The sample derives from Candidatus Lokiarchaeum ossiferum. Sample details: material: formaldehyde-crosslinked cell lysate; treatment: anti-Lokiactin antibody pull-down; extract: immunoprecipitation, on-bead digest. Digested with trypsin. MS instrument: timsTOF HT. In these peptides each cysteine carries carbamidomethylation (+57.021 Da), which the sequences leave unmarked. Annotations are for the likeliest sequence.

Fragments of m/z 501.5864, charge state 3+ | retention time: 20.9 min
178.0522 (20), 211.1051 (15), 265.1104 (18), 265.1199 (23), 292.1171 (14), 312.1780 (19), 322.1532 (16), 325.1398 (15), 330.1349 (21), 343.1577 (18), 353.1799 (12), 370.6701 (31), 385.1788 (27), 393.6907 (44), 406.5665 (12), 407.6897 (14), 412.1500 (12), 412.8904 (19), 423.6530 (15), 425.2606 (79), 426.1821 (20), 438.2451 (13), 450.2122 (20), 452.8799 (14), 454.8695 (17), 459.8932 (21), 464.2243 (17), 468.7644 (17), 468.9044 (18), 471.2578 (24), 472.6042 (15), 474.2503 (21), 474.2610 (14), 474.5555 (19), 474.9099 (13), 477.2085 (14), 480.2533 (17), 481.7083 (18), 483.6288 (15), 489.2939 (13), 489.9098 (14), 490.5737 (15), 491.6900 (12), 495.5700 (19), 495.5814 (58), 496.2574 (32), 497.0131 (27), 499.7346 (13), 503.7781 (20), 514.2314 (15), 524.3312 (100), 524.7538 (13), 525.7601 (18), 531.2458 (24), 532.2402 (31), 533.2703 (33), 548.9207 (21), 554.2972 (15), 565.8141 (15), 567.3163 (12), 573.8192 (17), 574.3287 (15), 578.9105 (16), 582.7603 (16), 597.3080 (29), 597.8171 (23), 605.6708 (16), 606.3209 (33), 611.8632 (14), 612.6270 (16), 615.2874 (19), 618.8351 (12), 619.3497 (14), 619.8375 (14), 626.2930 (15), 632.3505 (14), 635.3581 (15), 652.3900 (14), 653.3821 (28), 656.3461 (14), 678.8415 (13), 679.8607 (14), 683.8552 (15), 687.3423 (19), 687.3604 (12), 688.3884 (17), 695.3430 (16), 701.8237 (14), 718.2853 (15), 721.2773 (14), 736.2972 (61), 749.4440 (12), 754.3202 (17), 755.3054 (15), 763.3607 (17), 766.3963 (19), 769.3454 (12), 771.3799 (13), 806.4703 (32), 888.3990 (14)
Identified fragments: 211.1051: b3 2+; 265.1199: a2; 312.1780: y2; 425.2606: y3; 426.1821: b7 2+; 480.2533: precursor-CH4SO 3+; 481.7083: b8-NH3 2+; 495.5814: precursor-H2O 3+; 524.3312: y4; 532.2402: b4-H2O; 533.2703: y9-NH3 2+; 597.3080: y10-NH3 2+; 635.3581: y5-NH3; 652.3900: y5; 678.8415: y11-NH3 2+; 687.3604: y11 2+; 736.2972: b6-H2O; 749.4440: y6; 754.3202: b6; 806.4703: y7
Hits:
1. EYKEM[Oxidation]GPQVIHR, probability 0.99
Formula: C65H103N19O20S; Error: +1.7 ppm; Bonds covered: 8 of 11; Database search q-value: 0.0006; Protein match: Actin, cytoplasmic 2 (NEF87_003313, A0ABY6HUK8); Taxon: Candidatus Lokiarchaeum; Order taken from the database: Y2-K3, E4-M5, H11-R12